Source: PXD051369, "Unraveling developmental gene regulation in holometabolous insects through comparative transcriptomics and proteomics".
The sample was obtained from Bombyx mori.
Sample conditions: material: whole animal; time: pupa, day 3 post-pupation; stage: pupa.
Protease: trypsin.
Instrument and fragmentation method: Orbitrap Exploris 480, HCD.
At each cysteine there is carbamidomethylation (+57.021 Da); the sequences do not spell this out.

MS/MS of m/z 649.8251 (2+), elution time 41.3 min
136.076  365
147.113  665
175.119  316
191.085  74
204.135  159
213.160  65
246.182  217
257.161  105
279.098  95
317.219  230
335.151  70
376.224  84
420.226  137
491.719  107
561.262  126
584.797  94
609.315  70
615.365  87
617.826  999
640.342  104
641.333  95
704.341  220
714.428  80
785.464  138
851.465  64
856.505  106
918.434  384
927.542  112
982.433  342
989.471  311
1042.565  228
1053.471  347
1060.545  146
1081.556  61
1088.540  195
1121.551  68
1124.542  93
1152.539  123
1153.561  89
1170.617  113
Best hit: RM[+15.9949]GLTEYDAVK
Posterior probability: 90%
Close rivals: none in contention
PTMs: oxidation on M2
Chemical formula: C55H91N15O19S
Precursor error: +1.5 ppm
Matched intensity: 63%
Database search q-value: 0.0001
Observed mass: 1297.636 Da
Order not fixed by the main ion series: R1-E6, Y7-D8
Ions assigned:
136.076  365 <Y immonium>
147.113  665 <y1>
175.119  316 <unknown>
191.085  74 <unknown>
204.135  159 <unknown>
213.160  65 <unknown>
246.182  217 <y2>
257.161  105 <unknown>
279.098  95 <unknown>
317.219  230 <y3>
335.151  70 <unknown>
376.224  84 <unknown>
420.226  137 <unknown>
491.719  107 <b8++>
561.262  126 <unknown>
584.797  94 <unknown>
609.315  70 <unknown>
615.365  87 <unknown>
617.826  999 <precursor-CH4SO++>
640.342  104 <b6-CH4SO>
641.333  95 <unknown>
704.341  220 <b6>
714.428  80 <unknown>
785.464  138 <unknown>
851.465  64 <unknown>
856.505  106 <unknown>
918.434  384 <b8-CH4SO>
927.542  112 <unknown>
982.433  342 <b8>
989.471  311 <b9-CH4SO>
1042.565  228 <unknown>
1053.471  347 <b9>
1060.545  146 <unknown>
1081.556  61 <unknown>
1088.540  195 <b10-CH4SO>
1121.551  68 <unknown>
1124.542  93 <y10-H2O>
1152.539  123 <b10>
1153.561  89 <unknown>
1170.617  113 <unknown>